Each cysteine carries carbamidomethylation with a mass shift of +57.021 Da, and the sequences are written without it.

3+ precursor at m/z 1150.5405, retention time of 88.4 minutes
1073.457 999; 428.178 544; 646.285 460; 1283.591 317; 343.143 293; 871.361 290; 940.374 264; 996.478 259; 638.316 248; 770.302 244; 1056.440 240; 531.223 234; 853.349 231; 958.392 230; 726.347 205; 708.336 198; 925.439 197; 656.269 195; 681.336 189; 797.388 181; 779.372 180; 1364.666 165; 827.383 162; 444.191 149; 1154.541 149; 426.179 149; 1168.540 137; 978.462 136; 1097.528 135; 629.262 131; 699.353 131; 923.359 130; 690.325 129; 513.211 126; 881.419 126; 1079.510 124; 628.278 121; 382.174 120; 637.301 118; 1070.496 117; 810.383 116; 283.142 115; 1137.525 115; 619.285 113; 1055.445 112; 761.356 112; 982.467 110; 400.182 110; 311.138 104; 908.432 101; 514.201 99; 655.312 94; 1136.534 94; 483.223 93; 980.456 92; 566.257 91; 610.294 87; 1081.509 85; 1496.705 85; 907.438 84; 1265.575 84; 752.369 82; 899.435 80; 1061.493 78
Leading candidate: YFATTAAAQATGPLMGAATEAGNPIPSGGEPMNTSP
Match confidence: 90%
Could also be: none in contention
Formula: C148H229N39O52S2 | Cleavages seen: 14 of 35 | From protein: Protein phosphatase PP2A regulatory subunit A (SMACR_01919, A0A8S8ZHQ9) | Residues: 600-635 | Taxon: Sordaria macrospora | Measured neutral mass: 3448.600 Da
Labelled peaks:
* 1073.46 = y11
* 428.18 = internal PSGGE
* 646.29 = y6
* 1283.59 = y13
* 343.14 = internal PMN
* 871.36 = y9-H2O
* 996.48 = b10
* 1056.44 = y11-NH3
* 531.22 = y5-H2O
* 958.39 = y10-H2O
* 726.35 = b7
* 708.34 = b7-H2O
* 925.44 = b9
* 797.39 = b8
* 779.37 = b8-H2O
* 1364.67 = b14
* 444.19 = internal PMNT
* 1154.54 = b12
* 1168.54 = y12-H2O
* 978.46 = b10-H2O
* 1097.53 = b11
* 629.26 = y6-NH3
* 1079.51 = b11-H2O
* 628.28 = y6-H2O
* 382.17 = b3
* 637.30 = b6-H2O
* 283.14 = a2
* 1137.53 = b12-NH3
* 1055.45 = y11-H2O
* 400.18 = y4-H2O
* 311.14 = b2
* 655.31 = b6
* 1136.53 = b12-H2O
* 483.22 = b4
* 566.26 = b5-H2O
* 907.44 = b9-H2O
* 1265.58 = y13-H2O

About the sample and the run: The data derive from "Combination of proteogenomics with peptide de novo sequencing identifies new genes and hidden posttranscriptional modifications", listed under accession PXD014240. The analysed material came from Sordaria macrospora. Recorded for this sample: strain: R19027 (wild type); genotype: wild type; genome: PRJNA391581; material: mycelium; time: 7 days; medium: BMM liquid medium; method: trypsin digestion, pH 8. The proteins underwent trypsin digestion.